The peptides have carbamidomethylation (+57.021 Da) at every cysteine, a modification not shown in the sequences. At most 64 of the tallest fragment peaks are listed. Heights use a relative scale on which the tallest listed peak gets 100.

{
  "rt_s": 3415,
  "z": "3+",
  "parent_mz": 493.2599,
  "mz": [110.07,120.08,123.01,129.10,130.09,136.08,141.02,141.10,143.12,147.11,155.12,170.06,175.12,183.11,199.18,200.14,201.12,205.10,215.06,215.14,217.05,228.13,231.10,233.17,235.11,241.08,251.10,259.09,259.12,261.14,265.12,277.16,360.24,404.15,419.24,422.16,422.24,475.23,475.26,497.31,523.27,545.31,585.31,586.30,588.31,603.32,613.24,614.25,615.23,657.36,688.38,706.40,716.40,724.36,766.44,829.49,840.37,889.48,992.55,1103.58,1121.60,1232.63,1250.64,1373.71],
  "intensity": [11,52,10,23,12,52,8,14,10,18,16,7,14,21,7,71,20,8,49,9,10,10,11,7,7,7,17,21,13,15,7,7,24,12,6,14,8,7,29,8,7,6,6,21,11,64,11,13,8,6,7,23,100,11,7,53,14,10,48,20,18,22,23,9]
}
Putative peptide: NIEEYLLQDGRK (0.99)
Modifications: none
Precursor error: +0.4 ppm
Intensity explained: 58%
Bonds covered: 9 of 11
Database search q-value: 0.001
Order not fixed by the main ion series: N1-I2, G10-R11
Annotated peaks: 129.10 is y1-H2O | 130.09 is y1-NH3 | 136.08 is imm(Y) | 147.11 is y1 | 200.14 is a2 | 228.13 is b2 | 231.10 is int EE-CO | 241.08 is int EE-H2O | 259.09 is int EE | 277.16 is int YL | 360.24 is y3 | 404.15 is int EEY-H2O | 422.16 is int EEY | 475.26 is y4 | 585.31 is y5-H2O | 586.30 is y5-NH3 | 603.32 is y5 | 716.40 is y6 | 829.49 is y7 | 992.55 is y8 | 1103.58 is y9-H2O | 1121.60 is y9 | 1232.63 is y10-H2O | 1250.64 is y10

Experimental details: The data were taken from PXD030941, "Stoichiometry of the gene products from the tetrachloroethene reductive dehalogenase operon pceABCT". Proteolysis: trypsin. The data come from Orbitrap Exploris 480.